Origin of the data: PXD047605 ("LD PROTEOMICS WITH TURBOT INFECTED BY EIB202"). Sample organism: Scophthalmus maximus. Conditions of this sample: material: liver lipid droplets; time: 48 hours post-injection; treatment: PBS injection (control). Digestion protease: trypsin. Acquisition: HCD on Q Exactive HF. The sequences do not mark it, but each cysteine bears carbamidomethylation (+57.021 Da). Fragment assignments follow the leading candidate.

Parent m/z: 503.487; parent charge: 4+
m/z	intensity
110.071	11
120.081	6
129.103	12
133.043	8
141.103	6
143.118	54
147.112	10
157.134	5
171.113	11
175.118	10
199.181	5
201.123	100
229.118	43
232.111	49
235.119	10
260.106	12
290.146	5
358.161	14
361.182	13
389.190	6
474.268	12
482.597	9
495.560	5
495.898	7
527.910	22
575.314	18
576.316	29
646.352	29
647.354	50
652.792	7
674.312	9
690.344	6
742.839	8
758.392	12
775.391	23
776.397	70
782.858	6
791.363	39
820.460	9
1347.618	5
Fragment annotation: 110.071 is immonium H | 120.081 is immonium F | 129.103 is y1-H2O | 133.043 is immonium C(cam) | 143.118 is a2 | 147.112 is y1 | 171.113 is b2 | 389.190 is y3-NH3 | 495.560 is y11 3+ | 495.898 is y11 3+ M+1 | 527.910 is y12 3+ | 652.792 is b11-NH3 2+ | 674.312 is y10 2+ | 690.344 is y5 | 742.839 is y11 2+ | 782.858 is y12-NH3 2+ | 791.363 is y12 2+ | 1347.618 is y10
Top candidate: AVCVPHNFHCVHFQMK [strong]
Mods: only the fixed ones | Elemental formula: C89H131N27O21S3 | Explained intensity: 30% | Bond coverage: 6 of 15 | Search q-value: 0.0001
Another precursor seems to contribute: DLEATLADR, 2+, precursor 502.25. Ions: 175.118 is y1 | 229.118 is b2 | 290.146 is y2 | 358.161 is b3 | 361.182 is y3 | 474.268 is y4 | 575.314 is y5 | 646.352 is y6 | 775.391 is y7